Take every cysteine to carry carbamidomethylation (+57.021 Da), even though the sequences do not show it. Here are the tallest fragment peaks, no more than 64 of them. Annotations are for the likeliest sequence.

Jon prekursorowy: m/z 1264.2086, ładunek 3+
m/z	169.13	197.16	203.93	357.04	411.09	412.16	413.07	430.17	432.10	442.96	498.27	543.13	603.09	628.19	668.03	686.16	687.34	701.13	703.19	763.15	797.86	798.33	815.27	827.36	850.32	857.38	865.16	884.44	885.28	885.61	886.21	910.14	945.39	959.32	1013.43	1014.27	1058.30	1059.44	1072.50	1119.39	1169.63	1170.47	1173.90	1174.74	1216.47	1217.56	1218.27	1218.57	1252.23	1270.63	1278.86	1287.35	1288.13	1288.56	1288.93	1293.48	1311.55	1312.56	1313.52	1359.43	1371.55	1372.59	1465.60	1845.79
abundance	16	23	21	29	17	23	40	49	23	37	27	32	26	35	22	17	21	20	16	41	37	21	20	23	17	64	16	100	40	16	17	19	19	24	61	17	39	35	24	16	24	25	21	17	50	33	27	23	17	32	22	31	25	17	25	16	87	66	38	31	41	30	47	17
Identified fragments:
  430.17 y_4
  827.36 y_8
  884.44 y_9
  442.96 y_9^2
  1013.43 y_10
  1169.63 y_12
  1270.63 y_13
  1371.55 y_14
  686.16 y_14^2
  1173.90 y_23^2
  1287.35 y_25^2
  1465.60 y_28^2
  197.16 b_2
  413.07 b_4
  959.32 b_8
  1058.30 b_9
  1218.27 b_10
  1845.79 b_16
  1311.55 b_23^2
  412.16 y_4-H2O
  1072.50 y_21-H2O^2
  169.13 a_2
  815.27 b_14^2 or y_16^2
  885.28 y_9 isotope
  1014.27 y_10 isotope
  1372.59 y_14 isotope
Suggested sequence: VPTDECCPVCPEGQESTTDQETTGVEGPKGDTGPR
Confidence in the match: fairly high
Modifications: only the fixed ones
Elemental formula: C151H240N44O64S3
Monoisotopic mass: 3789.6040 Da
Mass error: -0.0 ppm
Cleavages seen: 15 of 34
Residues whose order the peaks leave open: V1-P2, T3-D4, E5-C7, P11-E12, G13-S16, T17-E21, G24-V25, P28-D31, T32-R35

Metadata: Digestion enzyme: trypsin. Tandem mass spectra were obtained by HCD. Fragment tolerance: 0.5 m/z.